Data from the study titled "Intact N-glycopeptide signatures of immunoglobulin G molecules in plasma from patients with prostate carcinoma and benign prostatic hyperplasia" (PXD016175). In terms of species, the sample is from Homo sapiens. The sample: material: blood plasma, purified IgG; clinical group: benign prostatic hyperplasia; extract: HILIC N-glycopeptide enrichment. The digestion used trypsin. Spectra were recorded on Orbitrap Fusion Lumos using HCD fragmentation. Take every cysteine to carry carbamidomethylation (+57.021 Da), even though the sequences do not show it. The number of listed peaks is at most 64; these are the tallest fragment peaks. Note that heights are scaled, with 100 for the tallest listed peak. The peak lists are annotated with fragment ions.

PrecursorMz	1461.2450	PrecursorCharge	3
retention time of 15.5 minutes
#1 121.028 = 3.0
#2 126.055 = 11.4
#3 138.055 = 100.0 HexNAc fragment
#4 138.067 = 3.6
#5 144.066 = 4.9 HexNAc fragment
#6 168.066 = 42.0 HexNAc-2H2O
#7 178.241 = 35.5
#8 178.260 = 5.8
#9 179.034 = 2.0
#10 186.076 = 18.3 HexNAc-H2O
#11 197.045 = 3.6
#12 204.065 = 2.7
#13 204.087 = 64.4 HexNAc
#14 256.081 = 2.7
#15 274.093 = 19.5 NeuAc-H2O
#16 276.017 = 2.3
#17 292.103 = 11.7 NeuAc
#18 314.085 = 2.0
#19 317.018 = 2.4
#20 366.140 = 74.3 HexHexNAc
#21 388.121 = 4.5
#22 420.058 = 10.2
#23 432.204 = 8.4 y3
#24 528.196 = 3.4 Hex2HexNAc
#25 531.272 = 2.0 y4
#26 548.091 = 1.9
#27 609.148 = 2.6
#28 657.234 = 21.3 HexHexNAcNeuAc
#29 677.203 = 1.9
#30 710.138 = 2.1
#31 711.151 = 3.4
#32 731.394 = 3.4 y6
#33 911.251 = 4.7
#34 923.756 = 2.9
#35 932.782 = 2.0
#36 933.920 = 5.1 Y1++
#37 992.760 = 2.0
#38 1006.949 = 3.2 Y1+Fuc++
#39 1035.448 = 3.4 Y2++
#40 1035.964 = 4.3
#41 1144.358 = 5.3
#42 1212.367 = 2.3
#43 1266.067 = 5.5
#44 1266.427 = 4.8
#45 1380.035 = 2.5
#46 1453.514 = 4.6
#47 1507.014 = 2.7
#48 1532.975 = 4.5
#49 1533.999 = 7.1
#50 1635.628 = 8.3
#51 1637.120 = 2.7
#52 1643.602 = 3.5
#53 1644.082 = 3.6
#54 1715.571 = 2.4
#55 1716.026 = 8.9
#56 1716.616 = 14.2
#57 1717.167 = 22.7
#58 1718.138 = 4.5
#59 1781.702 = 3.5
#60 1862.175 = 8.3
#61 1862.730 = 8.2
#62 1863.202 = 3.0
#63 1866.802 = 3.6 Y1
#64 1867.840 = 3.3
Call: HYTN[+2715.9626]SSQDVTVPCR via the M+2 peak (90%)
Mods: an N-glycan of composition HexNAc5Hex6Fuc1NeuAc2 on N4 | Calculated monoisotopic mass: 4378.7046 Da | Explained intensity: 60% | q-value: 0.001 | Precursor neutral mass: 4380.713 Da (M+2 peak)